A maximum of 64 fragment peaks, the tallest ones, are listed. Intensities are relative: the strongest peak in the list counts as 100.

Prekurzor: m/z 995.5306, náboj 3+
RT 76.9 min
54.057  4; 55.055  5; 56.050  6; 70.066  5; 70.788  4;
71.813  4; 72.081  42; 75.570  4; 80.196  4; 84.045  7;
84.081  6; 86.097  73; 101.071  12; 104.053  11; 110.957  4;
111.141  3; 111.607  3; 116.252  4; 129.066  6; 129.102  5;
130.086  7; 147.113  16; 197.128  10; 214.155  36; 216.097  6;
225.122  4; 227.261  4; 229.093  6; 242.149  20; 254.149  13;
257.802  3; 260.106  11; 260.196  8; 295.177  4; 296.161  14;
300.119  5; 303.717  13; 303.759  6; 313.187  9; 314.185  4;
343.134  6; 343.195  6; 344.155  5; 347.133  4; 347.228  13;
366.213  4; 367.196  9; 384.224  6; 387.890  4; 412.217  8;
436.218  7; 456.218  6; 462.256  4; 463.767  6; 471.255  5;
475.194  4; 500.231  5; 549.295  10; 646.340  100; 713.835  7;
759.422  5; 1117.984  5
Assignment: QIAASLGTAILASVMQSQINNNLPSDSLK
ID confidence: probable
Other contenders: none
Calculated monoisotopic mass: 2983.5648 Da
Intensity explained: 77%
Backbone bonds with an ion: 10 of 28
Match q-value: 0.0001
Organism: Fructobacillus tropaeoli
Peak annotations:
  70.07 imm(P)
  72.08 imm(V)
  84.05 imm(Q-NH3)
  84.08 imm(K-NH3)
  86.10 imm(L/I)
  101.07 a1+
  104.05 imm(M)
  129.10 y1-H2O+
  130.09 y1-NH3+
  147.11 y1+
  214.16 a2+
  216.10 internal-QS
  225.12 b2-NH3+
  229.09 internal-NN
  242.15 b2+
  260.11 internal-MQ
  260.20 y2+
  295.18 b3-H2O+
  296.16 b3-NH3+
  300.12 internal-PSD
  313.19 b3+
  343.13 internal-NNN
  343.20 internal-IAAS
  344.16 internal-QSQ
  347.23 y3+
  366.21 b4-H2O+
  367.20 b4-NH3+
  384.22 b4+
  412.22 internal-NLPS
  456.22 internal-INNN
  462.26 y4+
  471.26 b5+
  475.19 internal-MQSQ
  500.23 internal-PSDSL
  646.34 y6+
  759.42 y7+

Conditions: The sample was obtained from Fructobacillus tropaeoli. The sample: strain: CRL 2034; material: cell-free extract; medium: MRSf; time: 24 h growth; extract: size-exclusion chromatography selenium peak fraction, trypsin digest. Digestion: trypsin. Spectra were recorded on Q Exactive HF using HCD fragmentation.